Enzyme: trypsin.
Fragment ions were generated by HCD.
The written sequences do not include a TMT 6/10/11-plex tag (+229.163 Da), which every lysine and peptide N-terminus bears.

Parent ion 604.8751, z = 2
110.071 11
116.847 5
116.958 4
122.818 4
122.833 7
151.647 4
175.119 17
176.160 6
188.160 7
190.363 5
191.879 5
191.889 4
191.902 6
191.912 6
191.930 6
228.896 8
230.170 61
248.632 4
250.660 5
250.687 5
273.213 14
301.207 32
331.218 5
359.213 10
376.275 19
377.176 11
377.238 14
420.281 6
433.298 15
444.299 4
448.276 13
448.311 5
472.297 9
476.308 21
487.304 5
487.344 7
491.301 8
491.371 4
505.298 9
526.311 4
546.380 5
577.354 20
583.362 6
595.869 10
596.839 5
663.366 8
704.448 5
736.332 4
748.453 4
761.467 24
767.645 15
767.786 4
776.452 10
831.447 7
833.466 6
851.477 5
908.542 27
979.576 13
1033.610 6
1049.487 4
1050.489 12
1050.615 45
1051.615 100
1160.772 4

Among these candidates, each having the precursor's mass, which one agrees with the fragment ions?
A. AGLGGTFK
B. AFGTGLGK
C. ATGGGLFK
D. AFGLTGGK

Answer: B

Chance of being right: 0.99
Ions assigned: y1 (376.275), y2 (433.298), y3 (546.380), y5 (704.448), y6 (761.467), y7 (908.542), b1 (301.207), b2 (448.276), b3 (505.298), b5 (663.366), b6 (776.452), b7 (833.466), a1 (273.213), a2 (420.281), a6 (748.453), precursor-H2O++ (595.869), intact tag (230.170)